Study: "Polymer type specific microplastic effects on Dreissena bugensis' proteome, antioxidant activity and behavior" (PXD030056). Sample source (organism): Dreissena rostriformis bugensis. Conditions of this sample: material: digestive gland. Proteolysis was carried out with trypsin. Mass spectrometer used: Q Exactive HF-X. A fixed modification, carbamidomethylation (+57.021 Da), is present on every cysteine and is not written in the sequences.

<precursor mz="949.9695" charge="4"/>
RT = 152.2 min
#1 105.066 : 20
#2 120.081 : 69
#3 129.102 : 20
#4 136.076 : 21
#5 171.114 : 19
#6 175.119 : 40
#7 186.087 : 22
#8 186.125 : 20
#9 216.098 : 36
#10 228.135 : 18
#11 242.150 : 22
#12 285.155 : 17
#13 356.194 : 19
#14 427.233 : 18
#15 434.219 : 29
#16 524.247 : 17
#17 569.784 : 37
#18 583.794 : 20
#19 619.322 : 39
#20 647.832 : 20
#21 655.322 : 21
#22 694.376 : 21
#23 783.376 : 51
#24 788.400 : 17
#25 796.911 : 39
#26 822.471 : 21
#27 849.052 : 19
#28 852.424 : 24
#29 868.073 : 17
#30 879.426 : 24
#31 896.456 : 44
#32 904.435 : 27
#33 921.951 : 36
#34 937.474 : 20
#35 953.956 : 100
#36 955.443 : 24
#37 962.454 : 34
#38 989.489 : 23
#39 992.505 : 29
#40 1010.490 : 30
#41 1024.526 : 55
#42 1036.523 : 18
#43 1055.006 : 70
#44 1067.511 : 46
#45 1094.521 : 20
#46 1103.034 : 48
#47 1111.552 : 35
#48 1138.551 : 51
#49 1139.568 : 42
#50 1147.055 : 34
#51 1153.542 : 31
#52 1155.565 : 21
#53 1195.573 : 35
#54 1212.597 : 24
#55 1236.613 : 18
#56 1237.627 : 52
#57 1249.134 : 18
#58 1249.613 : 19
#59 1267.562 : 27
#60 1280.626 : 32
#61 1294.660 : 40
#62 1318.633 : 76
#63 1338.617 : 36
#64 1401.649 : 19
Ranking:
1. FQEHLQLQNVGINAANIGFSTLTM(+15.99)ESDKFICVR 99%
Mods: oxidation on M24
Chemical formula: C166H262N46O52S2
Calculated monoisotopic mass: 3795.8713 Da
Cleavages seen: 19 of 32
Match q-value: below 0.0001
Observed mass: 3795.849 Da
Order taken from the database: F1-L5, N13-A14, G18-L22, M24-S26, F29-I30, C31-V32
Peak labels: [(120.081, "F immonium"), (171.114, "internal GI"), (175.119, "y1"), (186.087, "internal NA"), (228.135, "internal IN"), (242.150, "internal LQ"), (285.155, "internal GIN"), (356.194, "internal LQN"), (434.219, "y3"), (569.784, "b9++"), (619.322, "b10++"), (647.832, "b11++"), (655.322, "b5"), (694.376, "y5"), (783.376, "b6"), (788.400, "b14-NH3++"), (796.911, "b14++"), (822.471, "y6"), (879.426, "b7-NH3"), (896.456, "b7"), (921.951, "y16-CH4SO++"), (937.474, "y7"), (953.956, "y16++"), (1010.490, "y17++"), (1024.526, "b8"), (1067.511, "y18++"), (1094.521, "y19-NH3++"), (1103.034, "y19++"), (1138.551, "b9"), (1195.573, "y21++"), (1237.627, "b10"), (1249.134, "b23++"), (1280.626, "y23++"), (1294.660, "b11"), (1401.649, "y11")]